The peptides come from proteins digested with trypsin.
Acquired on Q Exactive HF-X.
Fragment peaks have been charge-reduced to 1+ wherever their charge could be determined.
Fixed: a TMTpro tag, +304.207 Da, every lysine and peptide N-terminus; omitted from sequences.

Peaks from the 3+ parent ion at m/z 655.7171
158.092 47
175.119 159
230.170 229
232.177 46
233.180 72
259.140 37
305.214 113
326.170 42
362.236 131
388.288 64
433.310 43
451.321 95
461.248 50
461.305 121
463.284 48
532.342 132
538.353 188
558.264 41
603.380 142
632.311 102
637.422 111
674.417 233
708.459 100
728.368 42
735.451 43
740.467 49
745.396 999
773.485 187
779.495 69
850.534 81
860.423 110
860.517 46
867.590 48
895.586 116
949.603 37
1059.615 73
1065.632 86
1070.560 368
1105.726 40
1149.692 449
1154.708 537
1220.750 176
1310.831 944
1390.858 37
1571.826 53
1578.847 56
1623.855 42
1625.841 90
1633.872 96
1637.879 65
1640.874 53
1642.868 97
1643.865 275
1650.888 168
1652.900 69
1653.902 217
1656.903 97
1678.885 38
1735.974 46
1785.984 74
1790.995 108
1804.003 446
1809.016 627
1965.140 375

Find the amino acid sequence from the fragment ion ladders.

In neutral form, the 3+ precursor at m/z 655.7171 has a mass of 1964.129 Da.

With water plus a proton (19.018) as the starting point, the y ladder from the C-terminus reads:
y1 175.119: +156.101 = R
y(n) 461.248: +286.129 = a gap of unknown composition
y(n) 632.311: +171.063 = perhaps G + N (order unknown)
y(n) 745.396: +113.085 = L/I
y(n) 860.423: +115.027 = D
y(n) 1070.560: +210.137 = perhaps L/I + P (order unknown)
MH+ minus the last y ion: 894.58 = a gap of unknown composition

b ladder (N-terminus first), start = proton (1.007):
b1 362.236: +361.229 = G with the terminal +304.21
b2 463.284: +101.048 = T
b3 895.586: +432.302 = K(+304.21)
b5 1105.726: +210.140 = perhaps L/I + P (order unknown)
b6 1220.750: +115.024 = D
b8 1390.858: +170.108 = perhaps A + V, or G + L/I (order unknown)

Across the two ladders, b 1390.858 to the complement of y 632.311: 57.02 = G
Across the two ladders, b 1390.858 to the complement of y 461.248: 114.04 = N

Together the steps give GTK{210.140}DLGN{286.129}R, with each open stretch written as its mass. Any L could be I.

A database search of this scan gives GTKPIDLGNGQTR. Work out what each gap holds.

PI accounts for the 210.140 gap (calc. 210.137).
GQT accounts for the 286.129 gap (calc. 286.128).
The peptide's calculated mass is 1964.130 Da.

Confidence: almost certain, 99%
Assignments: y7 at 745.396, precursor at 1965.140, y10 at 1070.560, b6 at 1220.750, y1 at 175.119, b1 at 362.236, b3 at 895.586, cleaved tag at 305.214, y8 at 860.423, y6 at 632.311, y4 at 461.248, b2 at 463.284, a3 at 867.590, y1-NH3 at 158.092, y7-NH3 at 728.368, internal-PID at 326.170, y5-NH3 at 558.264, b5 at 1105.726, b8 at 1390.858, y2-NH3 at 259.140